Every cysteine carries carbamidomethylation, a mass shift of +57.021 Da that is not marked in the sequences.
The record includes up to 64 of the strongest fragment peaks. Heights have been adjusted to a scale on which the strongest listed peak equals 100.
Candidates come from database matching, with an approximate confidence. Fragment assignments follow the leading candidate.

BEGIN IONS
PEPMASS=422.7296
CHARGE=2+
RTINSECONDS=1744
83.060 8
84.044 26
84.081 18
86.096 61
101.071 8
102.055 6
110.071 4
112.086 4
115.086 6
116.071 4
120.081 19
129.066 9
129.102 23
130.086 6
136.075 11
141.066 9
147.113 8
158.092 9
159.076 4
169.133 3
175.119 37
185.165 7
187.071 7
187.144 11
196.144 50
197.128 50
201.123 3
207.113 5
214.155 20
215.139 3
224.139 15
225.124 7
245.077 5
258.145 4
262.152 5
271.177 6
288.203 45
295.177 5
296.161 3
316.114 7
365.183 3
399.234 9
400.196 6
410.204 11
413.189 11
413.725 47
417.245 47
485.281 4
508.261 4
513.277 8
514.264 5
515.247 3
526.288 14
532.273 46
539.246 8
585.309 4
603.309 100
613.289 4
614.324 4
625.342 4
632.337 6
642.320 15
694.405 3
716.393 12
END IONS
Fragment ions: 84.044: immonium E-H2O, 86.096: immonium L/I, 101.071: a1, 102.055: immonium E, 112.086: immonium R-NH3, 158.092: y1-NH3, 159.076: int AD-CO, 175.119: y1, 187.071: int AD, 214.155: a2, 224.139: b2-H2O, 225.124: b2-NH3, 245.077: int DE, 271.177: y2-NH3, 288.203: y2, 295.177: b3-H2O, 296.161: b3-NH3, 316.114: int ADE, 399.234: y3-H2O, 410.204: b4-H2O, 413.725: precursor-H2O^2, 417.245: y3, 514.264: y4-H2O, 515.247: y4-NH3, 532.273: y4, 539.246: b5-H2O, 603.309: y5, 716.393: y6
Peptide call: QLADELR
ID confidence: strong
Chemical formula: C35H61N11O13
Theoretical neutral mass: 843.4450 Da
Precursor error: -0.5 ppm
Share of listed intensity explained: 61%
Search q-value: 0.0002
Precursor neutral mass: 843.445 Da

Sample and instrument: Organism(s): Lathyrus oleraceus. Sample details: material: chloroplast membrane fraction; extract: sucrose gradient membrane fraction, in-gel tryptic digest. Digested with trypsin. Spectra were acquired on Orbitrap Eclipse.